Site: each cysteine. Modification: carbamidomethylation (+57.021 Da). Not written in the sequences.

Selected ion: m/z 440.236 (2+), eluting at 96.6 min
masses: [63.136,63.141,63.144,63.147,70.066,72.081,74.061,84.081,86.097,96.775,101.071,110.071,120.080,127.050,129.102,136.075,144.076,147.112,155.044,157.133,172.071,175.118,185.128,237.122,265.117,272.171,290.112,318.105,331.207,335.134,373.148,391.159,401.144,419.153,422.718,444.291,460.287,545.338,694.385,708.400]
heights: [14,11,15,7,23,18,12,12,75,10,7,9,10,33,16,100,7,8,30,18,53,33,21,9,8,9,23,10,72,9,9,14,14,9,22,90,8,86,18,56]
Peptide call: GNYTLGVR (confident)
PTMs: none
Monoisotopic mass: 878.4610 Da
Share of listed intensity explained: 67%
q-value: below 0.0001
Order not shown by the fragments: G1-N2, G6-V7
Fragment matches: 175.118 y1, 331.207 y3, 444.291 y4, 545.338 y5, 708.400 y6, 172.071 b2, 335.134 b3, 155.044 b2-NH3, 318.105 b3-NH3, 419.153 b4-NH3, 144.076 a2, 237.122 internal-YT-CO, 265.117 internal-YT, 72.081 imm(V), 74.061 imm(T), 86.097 imm(L/I), 136.075 imm(Y)

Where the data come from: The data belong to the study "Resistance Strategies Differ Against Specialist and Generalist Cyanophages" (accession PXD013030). Sample details: organism: Synechococcus; treatment: cyanophage infection. Digestion protease: trypsin. Spectra were acquired by HCD fragmentation; the instrument was Q Exactive.